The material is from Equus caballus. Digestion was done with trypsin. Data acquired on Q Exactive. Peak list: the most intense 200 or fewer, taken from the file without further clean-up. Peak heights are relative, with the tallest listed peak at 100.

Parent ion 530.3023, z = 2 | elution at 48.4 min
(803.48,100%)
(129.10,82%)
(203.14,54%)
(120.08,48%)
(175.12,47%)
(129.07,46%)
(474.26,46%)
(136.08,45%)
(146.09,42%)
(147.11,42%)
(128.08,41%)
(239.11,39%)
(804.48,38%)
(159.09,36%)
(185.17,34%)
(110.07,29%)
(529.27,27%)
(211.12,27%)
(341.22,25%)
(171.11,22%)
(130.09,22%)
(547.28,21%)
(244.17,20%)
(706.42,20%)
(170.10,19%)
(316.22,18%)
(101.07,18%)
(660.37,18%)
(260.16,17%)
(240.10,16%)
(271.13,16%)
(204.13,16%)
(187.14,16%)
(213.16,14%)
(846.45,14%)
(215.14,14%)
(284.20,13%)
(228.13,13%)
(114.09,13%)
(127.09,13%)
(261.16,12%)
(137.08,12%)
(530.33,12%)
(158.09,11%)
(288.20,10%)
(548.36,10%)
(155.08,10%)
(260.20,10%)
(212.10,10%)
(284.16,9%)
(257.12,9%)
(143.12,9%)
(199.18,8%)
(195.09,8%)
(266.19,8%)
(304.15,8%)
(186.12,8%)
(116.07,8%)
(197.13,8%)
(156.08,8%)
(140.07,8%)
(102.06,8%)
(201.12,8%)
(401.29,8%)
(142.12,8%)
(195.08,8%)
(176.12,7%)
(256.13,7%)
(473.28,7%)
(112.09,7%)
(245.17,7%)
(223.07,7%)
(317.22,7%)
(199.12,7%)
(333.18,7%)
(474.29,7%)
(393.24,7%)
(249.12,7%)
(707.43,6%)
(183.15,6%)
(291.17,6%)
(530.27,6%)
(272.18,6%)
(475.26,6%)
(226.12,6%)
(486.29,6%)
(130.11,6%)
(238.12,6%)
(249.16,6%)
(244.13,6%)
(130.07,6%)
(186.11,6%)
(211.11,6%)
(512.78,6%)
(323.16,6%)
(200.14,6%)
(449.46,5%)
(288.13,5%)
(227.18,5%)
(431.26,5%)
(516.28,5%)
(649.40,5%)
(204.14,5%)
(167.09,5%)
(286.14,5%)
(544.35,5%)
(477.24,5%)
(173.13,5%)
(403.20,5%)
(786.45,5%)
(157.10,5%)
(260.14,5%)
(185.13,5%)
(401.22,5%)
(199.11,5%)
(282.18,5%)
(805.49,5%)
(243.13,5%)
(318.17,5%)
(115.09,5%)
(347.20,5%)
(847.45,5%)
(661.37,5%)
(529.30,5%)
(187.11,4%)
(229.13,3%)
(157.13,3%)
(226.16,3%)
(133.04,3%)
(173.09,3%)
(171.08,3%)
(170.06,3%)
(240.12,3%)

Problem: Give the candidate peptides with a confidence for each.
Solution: QQPGTFLLR
Chance of being right: 0.99
Could also be: none found

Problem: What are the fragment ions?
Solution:
101.07: a1
112.09: imm R-NH3
120.08: imm F
158.09: y1-NH3
175.12: y1
176.12: y1 13C
229.13: a2
238.12: internal-PGT-H2O
239.11: b2-H2O
240.10: b2-NH3
240.12: b2-H2O 13C
256.13: internal-PGT
257.12: b2
288.20: y2
393.24: y7-H2O++
401.29: y3
403.20: internal-PGTF
516.28: internal-PGTFL
548.36: y4
649.40: y5
706.42: y6
707.43: y6 13C
786.45: y7-NH3
803.48: y7
804.48: y7 13C
805.49: y7 13C2

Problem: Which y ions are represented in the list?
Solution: y1, y2, y3, y4, y5, y6 and y7.